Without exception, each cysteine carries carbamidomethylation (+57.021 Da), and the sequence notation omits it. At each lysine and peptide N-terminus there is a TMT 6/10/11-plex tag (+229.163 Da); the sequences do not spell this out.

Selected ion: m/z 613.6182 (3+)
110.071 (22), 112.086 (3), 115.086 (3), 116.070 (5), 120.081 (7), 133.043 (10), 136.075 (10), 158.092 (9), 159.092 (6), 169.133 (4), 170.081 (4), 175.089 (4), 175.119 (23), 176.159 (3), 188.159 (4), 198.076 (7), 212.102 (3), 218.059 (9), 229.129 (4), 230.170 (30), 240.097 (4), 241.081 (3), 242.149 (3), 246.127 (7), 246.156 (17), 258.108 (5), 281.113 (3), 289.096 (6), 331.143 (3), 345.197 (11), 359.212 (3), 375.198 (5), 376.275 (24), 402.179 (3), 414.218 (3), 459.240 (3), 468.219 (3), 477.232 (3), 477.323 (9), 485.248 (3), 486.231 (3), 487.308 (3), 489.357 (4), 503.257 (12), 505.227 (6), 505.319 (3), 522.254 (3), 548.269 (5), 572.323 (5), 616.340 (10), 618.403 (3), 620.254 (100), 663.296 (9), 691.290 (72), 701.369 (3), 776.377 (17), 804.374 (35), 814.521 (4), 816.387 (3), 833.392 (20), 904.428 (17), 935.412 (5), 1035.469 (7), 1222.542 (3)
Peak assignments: y_1 = 175.119, y_2 = 246.156, y_3 = 375.198, y_4 = 503.257, y_5 = 616.340, y_6 = 776.377, y_7 = 833.392, y_8 = 904.428, y_9 = 1035.469, b_1 = 345.197, b_2 = 505.227, b_3 = 620.254, b_4 = 691.290, b_5 = 804.374, b_6 = 935.412, y_1-NH3 = 158.092, y_2-NH3 = 229.129, y_4-H2O = 485.248, y_4-NH3 = 486.231, a_2 = 477.232, a_4 = 663.296, GC internal = 218.059, QE-H2O internal = 240.097, IQ internal = 242.149, QE internal = 258.108, AGC internal = 289.096, GCI internal = 331.143, CIQ internal = 402.179, R-NH3 immonium = 112.086, C(cam) immonium = 133.043, whole tag = 230.170
Top hit: DCDALMAGCIQEAR
Confidence: 99%
Close rivals: n/a
Molecular formula: C70[13C]4H124N21[15N]O26S3; Precursor error: +0.2 ppm; Backbone bonds with an ion: 13 of 13; Organism: Homo sapiens; Observed mass: 1837.833 Da; Order not fixed by the main ion series: none

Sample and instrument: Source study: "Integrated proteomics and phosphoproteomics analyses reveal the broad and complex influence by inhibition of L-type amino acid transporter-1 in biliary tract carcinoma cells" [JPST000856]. Source species: Homo sapiens. Conditions of this sample: strain: KKU-100; material: biliary tract cancer cells; extract: whole proteome. Digest: trypsin. The mass spectrometer was Q Exactive.